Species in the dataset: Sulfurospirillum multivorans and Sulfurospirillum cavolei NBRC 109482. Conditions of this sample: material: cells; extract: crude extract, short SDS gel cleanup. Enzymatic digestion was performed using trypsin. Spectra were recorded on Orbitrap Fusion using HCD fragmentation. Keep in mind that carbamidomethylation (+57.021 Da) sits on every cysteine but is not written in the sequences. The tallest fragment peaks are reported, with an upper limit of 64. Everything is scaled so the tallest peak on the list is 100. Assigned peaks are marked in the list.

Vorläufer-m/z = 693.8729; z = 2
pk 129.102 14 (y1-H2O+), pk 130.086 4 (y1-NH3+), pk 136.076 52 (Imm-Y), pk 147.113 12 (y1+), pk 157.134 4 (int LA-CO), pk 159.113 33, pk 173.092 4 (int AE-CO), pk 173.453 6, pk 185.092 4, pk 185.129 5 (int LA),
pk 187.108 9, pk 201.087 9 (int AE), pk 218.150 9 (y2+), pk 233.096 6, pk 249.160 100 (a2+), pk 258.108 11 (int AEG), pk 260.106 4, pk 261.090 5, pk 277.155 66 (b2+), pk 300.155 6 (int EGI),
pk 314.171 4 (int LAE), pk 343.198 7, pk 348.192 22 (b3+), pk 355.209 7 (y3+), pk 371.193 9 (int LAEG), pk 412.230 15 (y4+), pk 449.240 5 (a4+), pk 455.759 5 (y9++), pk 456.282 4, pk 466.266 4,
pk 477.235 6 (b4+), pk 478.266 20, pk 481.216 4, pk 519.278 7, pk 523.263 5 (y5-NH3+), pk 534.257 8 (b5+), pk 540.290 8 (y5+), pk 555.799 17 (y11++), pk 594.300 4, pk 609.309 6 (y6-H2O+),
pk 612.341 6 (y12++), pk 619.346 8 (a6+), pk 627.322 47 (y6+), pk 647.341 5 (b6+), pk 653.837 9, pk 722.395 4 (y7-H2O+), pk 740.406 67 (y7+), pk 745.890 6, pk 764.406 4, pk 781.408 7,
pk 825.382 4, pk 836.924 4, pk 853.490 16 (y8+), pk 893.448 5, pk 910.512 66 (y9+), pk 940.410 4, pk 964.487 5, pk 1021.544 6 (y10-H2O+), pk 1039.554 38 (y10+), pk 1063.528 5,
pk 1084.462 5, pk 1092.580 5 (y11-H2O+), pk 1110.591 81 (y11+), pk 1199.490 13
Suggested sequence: YLAEGILSQGHAK
Estimated probability: 99%
Close rivals: none found
Modified residues: none; Formula: C62H99N17O19; Calculated mass: 1385.7303 Da; Bond coverage: 12 of 12; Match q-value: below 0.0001; Taxon: Sulfurospirillum multivorans; Measured neutral mass: 1385.731 Da; Order not shown by the fragments: none
Looks chimeric with: SVDGSDSEMPSFK (2+, m/z 693.30): b2+ 187.108, y4+ 478.266, y7+ 825.382, y8+ 940.410, y10+ 1084.462, y11+ 1199.490